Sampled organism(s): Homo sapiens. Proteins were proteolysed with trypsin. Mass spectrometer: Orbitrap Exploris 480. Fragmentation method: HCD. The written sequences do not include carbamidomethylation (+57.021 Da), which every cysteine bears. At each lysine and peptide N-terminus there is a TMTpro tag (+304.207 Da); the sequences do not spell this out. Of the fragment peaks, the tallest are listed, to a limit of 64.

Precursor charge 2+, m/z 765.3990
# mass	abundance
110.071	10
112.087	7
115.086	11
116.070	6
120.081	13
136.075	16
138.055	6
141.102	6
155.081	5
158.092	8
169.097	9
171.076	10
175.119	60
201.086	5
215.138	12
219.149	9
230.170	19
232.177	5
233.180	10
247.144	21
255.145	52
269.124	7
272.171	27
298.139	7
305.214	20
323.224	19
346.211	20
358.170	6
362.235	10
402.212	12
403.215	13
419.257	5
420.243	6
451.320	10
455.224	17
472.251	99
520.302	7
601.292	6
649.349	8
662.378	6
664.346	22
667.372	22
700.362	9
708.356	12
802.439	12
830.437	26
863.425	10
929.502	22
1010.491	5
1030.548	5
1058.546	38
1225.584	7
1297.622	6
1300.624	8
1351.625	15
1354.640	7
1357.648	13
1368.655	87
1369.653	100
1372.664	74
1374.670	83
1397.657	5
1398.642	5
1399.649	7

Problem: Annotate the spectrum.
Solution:
* 175.119 = y1 +R
* 472.251 = y4 +PAE
* 601.292 = y5 +E
* 700.362 = y6 +V
* 863.425 = y7 +Y
* 1010.491 = y8 +F
* 362.235 = b1 +G
* 419.257 = b2 +G
* 520.302 = b3 +T
* 667.372 = b4 +F
* 830.437 = b5 +Y
* 929.502 = b6 +V
* 1058.546 = b7 +E
* 158.092 = y1-NH3
* 358.170 = y3-NH3
* 455.224 = y4-NH3
* 802.439 = a5
* 1030.548 = a7
* 298.139 = int EPA
* 112.087 = imm. R-NH3
* 120.081 = imm. F
* 136.075 = imm. Y
* 305.214 = intact tag

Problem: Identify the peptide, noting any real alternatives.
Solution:
1) GGTFYVEPAER (prob. 0.99)